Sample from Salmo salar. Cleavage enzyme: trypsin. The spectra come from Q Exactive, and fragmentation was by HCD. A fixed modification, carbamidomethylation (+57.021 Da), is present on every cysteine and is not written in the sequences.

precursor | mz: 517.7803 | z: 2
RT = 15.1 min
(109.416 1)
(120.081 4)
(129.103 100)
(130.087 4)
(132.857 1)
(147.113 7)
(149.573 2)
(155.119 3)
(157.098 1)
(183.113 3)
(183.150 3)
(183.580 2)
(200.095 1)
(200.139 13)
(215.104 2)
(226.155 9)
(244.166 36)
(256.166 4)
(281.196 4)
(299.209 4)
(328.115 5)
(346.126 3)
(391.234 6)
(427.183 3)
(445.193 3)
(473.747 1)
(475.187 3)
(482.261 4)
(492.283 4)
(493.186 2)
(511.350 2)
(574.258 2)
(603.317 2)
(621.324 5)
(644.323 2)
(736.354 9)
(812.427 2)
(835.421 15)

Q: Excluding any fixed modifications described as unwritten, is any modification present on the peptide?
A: No.

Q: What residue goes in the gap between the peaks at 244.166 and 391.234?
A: It works out to 147.068, which fits phenylalanine (F) (residue mass 147.068).

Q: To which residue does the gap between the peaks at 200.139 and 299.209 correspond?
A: Spacing 99.070 -> valine (V), residue mass 99.068.

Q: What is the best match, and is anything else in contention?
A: AKVDETFPK
Match confidence: confident, 99%

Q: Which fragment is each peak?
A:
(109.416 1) none
(120.081 4) imm. F
(129.103 100) y1-H2O
(130.087 4) y1-NH3
(132.857 1) none
(147.113 7) y1
(149.573 2) none
(155.119 3) none
(157.098 1) none
(183.113 3) b2-NH3
(183.150 3) none
(183.580 2) none
(200.095 1) none
(200.139 13) b2
(215.104 2) int. VD
(226.155 9) y2-H2O
(244.166 36) y2
(256.166 4) none
(281.196 4) b3-H2O
(299.209 4) b3
(328.115 5) int. DET-H2O
(346.126 3) int. DET
(391.234 6) y3
(427.183 3) none
(445.193 3) int. VDET
(473.747 1) y8-NH3^2
(475.187 3) none
(482.261 4) y8^2
(492.283 4) y4
(493.186 2) none
(511.350 2) none
(574.258 2) none
(603.317 2) y5-H2O
(621.324 5) y5
(644.323 2) b6
(736.354 9) y6
(812.427 2) none
(835.421 15) y7

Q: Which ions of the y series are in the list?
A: y1, y2, y3, y4, y5, y6, y7 and y8.

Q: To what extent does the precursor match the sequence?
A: Using the theoretical m/z of 517.7795, one obtains an error of +1.6 ppm.

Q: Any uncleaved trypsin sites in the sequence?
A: Yes, 1; the enzyme did not cut after K2.